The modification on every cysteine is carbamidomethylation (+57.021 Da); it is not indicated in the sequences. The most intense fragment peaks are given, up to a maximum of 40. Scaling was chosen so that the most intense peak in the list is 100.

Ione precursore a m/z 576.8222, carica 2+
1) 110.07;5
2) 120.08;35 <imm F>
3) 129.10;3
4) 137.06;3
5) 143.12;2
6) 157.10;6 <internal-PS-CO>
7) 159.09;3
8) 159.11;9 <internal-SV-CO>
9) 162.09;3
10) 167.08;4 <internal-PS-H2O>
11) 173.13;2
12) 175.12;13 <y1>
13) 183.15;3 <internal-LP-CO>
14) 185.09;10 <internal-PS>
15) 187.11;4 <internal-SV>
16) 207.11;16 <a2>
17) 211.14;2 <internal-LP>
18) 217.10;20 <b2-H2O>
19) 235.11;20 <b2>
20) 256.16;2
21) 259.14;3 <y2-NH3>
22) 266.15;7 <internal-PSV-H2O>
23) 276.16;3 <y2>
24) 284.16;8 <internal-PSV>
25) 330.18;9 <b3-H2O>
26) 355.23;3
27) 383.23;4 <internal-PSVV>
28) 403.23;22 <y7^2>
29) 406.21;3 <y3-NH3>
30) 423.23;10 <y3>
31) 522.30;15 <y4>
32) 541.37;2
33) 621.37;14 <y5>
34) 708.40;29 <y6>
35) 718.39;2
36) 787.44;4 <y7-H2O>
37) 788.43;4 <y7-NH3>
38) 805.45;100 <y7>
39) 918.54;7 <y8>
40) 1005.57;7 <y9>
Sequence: FSLPSVVFTR
Conf.: 99%
Error: -3.5 ppm | Intensity explained: 93% | Backbone bonds with an ion: 9 of 9 | Protein's organism: Homo sapiens | Measured neutral mass: 1151.630 Da

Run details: Sample: Homo sapiens. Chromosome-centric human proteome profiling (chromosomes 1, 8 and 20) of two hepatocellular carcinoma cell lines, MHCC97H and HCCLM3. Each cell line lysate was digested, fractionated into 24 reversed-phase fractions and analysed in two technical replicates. Conditions of this sample: run type: fraction series; strain: MHCC97H; material: cells; health: hepatocellular carcinoma; method: Q Exactive, data-dependent LC-MS/MS. The fragments were produced by HCD.